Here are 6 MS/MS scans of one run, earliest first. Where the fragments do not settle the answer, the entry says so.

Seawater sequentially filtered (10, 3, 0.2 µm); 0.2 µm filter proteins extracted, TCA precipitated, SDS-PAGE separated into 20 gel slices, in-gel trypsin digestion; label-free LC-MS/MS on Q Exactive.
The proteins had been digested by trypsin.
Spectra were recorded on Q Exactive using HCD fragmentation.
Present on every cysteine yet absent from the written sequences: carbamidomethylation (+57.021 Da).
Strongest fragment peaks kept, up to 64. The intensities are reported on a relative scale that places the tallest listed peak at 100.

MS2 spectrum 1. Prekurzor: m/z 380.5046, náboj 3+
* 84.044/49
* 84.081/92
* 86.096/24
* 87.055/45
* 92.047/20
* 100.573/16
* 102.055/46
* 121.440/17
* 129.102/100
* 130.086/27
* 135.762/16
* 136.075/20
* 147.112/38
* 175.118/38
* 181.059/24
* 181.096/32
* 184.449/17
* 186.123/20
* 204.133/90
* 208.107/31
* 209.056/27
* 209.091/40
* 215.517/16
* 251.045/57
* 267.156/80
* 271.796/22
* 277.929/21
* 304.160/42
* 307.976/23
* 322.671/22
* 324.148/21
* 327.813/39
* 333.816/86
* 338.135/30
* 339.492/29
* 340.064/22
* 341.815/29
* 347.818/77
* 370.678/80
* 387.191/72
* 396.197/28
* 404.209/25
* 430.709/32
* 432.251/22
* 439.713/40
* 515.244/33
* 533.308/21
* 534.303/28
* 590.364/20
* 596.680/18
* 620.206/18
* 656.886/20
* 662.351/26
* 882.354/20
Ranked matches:
  NM[+15.9949]SEETKER	almost certain, 99%
Mass error: -0.4 ppm
Backbone bonds with an ion: 7 of 8
Precursor neutral mass: 1138.492 Da
Explained peaks:
175.118 → y1
304.160 → y2
432.251 → y3
533.308 → y4
267.156 → y4++
662.351 → y5
396.197 → y6++
439.713 → y7++
322.671 → y5-H2O++
387.191 → y6-H2O++
430.709 → y7-H2O++
87.055 → a1
84.044 → imm E-H2O
84.081 → imm K-NH3
102.055 → imm E

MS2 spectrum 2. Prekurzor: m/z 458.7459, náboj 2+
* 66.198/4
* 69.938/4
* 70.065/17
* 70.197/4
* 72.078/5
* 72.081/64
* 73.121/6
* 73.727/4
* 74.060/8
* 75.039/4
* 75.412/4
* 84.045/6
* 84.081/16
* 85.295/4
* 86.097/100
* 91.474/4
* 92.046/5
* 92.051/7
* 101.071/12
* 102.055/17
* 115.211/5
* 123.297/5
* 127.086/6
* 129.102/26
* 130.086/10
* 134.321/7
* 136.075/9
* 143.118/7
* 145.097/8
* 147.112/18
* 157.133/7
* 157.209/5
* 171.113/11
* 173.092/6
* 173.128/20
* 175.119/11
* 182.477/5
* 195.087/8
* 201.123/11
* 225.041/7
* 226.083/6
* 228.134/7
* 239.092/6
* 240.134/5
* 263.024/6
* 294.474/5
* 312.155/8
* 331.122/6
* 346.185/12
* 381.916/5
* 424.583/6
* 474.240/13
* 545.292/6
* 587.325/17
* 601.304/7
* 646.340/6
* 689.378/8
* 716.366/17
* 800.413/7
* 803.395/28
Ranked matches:
  LSELQNGR	highly likely, 95%
Mass error: -0.2 ppm
Backbone bonds with an ion: 6 of 7
Precursor neutral mass: 915.477 Da
Explained peaks:
175.119 → y1
346.185 → y3
474.240 → y4
587.325 → y5
716.366 → y6
803.395 → y7
201.123 → b2
312.155 → b3-H2O
173.128 → a2
84.045 → imm E-H2O
86.097 → imm L/I
101.071 → imm Q
102.055 → imm E

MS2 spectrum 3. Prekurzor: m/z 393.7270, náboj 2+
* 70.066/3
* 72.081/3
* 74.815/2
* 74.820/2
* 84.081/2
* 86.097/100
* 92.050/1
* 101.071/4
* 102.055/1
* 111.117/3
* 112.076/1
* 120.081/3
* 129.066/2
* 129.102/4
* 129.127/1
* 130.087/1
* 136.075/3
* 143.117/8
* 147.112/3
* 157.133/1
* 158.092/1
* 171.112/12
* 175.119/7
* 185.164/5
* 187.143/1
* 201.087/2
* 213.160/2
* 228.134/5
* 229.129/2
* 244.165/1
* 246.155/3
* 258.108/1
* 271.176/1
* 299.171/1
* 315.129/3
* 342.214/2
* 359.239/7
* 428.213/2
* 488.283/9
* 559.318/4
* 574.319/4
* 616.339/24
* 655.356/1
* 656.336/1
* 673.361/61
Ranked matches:
  LGGAEIAR	highly likely, 95%
Mass error: -0.1 ppm
Backbone bonds with an ion: 7 of 7
Precursor neutral mass: 785.439 Da
Explained peaks:
175.119 → y1
246.155 → y2
359.239 → y3
488.283 → y4
559.318 → y5
616.339 → y6
673.361 → y7
171.112 → b2
228.134 → b3
299.171 → b4
428.213 → b5
158.092 → y1-NH3
229.129 → y2-NH3
342.214 → y3-NH3
655.356 → y7-H2O
656.336 → y7-NH3
143.117 → a2
271.176 → a4
101.071 → int GA-CO
129.066 → int GA
201.087 → int AE
258.108 → int GAE
315.129 → int GGAE
86.097 → imm L/I
102.055 → imm E

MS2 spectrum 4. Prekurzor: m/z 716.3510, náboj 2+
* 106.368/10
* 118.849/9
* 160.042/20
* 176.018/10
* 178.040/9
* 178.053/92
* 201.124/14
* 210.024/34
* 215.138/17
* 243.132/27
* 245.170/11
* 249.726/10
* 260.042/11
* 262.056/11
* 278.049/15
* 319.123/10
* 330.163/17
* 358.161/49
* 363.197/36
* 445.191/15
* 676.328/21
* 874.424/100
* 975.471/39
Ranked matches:
  IEDVTPTPTDSTR	almost certain, 98%
Mass error: -1.0 ppm
Backbone bonds with an ion: 6 of 12
Precursor neutral mass: 1430.687 Da
Explained peaks:
363.197 → y3
676.328 → y6
874.424 → y8
975.471 → y9
243.132 → b2
358.161 → b3
215.138 → a2
330.163 → a3
201.124 → int VT
445.191 → int EDVT

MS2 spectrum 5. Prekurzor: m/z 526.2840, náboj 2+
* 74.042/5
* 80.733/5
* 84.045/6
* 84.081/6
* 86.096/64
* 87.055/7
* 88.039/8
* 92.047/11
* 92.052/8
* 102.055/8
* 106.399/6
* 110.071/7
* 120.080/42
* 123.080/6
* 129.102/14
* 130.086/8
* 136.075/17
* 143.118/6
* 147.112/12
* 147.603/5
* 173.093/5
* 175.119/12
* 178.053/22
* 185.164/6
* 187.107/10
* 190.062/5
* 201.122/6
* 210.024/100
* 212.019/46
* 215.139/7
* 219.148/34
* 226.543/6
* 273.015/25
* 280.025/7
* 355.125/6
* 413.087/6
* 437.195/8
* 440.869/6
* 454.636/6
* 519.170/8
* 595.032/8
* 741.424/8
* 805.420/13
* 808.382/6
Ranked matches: unidentified
Precursor neutral mass: 1050.553 Da

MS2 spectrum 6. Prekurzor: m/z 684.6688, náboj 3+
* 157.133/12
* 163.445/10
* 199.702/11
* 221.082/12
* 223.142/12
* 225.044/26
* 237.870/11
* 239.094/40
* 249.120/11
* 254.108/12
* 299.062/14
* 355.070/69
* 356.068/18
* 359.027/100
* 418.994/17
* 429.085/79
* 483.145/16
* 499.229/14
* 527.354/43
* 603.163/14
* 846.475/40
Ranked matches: unknown
Precursor neutral mass: 2050.985 Da